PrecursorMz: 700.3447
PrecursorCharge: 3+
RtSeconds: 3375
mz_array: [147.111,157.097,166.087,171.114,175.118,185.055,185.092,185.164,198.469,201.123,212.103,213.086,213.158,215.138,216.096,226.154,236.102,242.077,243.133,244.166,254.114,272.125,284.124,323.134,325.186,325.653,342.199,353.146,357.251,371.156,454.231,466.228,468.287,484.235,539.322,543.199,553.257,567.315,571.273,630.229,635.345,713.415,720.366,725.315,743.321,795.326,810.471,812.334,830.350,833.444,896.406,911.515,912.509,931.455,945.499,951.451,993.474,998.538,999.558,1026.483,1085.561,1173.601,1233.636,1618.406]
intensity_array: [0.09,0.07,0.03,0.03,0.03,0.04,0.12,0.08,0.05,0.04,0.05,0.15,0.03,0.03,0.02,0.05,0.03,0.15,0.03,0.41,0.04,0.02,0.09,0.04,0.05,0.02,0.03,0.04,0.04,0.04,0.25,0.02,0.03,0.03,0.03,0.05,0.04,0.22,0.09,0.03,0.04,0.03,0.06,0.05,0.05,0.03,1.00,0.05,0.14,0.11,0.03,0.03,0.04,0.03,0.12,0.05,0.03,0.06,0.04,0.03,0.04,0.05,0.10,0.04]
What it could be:
* GSDPDASLSPSSSTPNLEIPK: 0.99
Modified residues: none
Elemental formula: C88H143N23O36
Monoisotopic mass: 2098.0066 Da
Error: +2.7 ppm
Bond coverage: 11 of 20
From protein: Uncharacterized protein (SMACR_03783, A0A8S8ZGV5)
Position in protein: 2-22
Order not shown by the fragments: G1-A6, P10-S12, N16-E18
Matched peaks: {"810.471": "y7+", "244.166": "y2+", "454.231": "PNLE internal", "567.315": "PNLEI internal", "213.086": "DP internal", "242.077": "b3-H2O+", "830.350": "b9+", "185.092": "SP internal", "284.124": "PDA internal", "571.273": "PDASLS internal", "147.111": "y1+", "157.097": "SP-CO internal", "998.538": "y9+", "543.199": "b6+", "212.103": "PN internal", "812.334": "b9-H2O+", "226.154": "y2-H2O+", "743.321": "b8+", "325.186": "PNL internal", "725.315": "b8-H2O+", "357.251": "y3+", "254.114": "SPS-H2O internal", "371.156": "PDAS internal", "201.123": "SL internal", "635.345": "y12++", "630.229": "b7+", "911.515": "y8+", "215.138": "LE-CO internal", "713.415": "y6+", "484.235": "PDASL internal", "468.287": "y4-H2O+", "243.133": "LE internal", "272.125": "SPS internal"}

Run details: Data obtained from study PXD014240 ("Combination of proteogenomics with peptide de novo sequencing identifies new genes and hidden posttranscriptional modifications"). The sample comes from Sordaria macrospora. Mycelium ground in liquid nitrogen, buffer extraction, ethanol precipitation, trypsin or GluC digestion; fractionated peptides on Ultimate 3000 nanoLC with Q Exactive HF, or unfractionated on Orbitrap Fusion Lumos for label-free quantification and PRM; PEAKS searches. Sample details: strain: R19027 (wild type); genotype: wild type; genome: PRJNA391581; material: mycelium; time: 7 days; medium: BMM liquid medium; method: trypsin digestion, pH 8. Protein cleavage by trypsin.